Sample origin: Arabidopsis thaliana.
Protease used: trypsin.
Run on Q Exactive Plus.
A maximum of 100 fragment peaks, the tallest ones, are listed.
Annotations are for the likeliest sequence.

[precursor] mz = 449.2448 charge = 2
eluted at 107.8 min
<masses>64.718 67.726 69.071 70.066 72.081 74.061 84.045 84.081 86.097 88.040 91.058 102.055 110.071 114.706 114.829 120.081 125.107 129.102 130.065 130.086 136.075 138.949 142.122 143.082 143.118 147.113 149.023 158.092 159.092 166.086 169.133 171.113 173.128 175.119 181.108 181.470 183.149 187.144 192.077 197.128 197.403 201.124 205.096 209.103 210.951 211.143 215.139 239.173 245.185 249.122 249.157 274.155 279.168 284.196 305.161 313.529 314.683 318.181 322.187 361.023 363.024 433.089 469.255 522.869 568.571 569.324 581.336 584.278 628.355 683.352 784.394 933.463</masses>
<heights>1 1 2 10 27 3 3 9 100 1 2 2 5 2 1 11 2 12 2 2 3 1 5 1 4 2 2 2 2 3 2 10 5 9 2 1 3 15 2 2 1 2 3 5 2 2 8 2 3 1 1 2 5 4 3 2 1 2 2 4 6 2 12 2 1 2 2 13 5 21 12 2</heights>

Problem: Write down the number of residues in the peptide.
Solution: A total of 7 residues.

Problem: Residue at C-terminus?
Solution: Arginine (R).

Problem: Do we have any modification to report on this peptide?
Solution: Nope.

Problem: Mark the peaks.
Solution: 175.119 = y1; 322.187 = y2; 469.255 = y3; 584.278 = y4; 683.352 = y5; 784.394 = y6; 215.139 = b2; 158.092 = y1-NH3; 305.161 = y2-NH3; 197.128 = b2-H2O; 187.144 = a2; 173.128 = internal-TV-CO; 201.124 = internal-TV; 72.081 = V immonium; 74.061 = T immonium; 86.097 = L/I immonium; 88.040 = D immonium; 120.081 = F immonium

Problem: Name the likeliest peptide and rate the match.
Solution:
1) LTVDFFR (99%)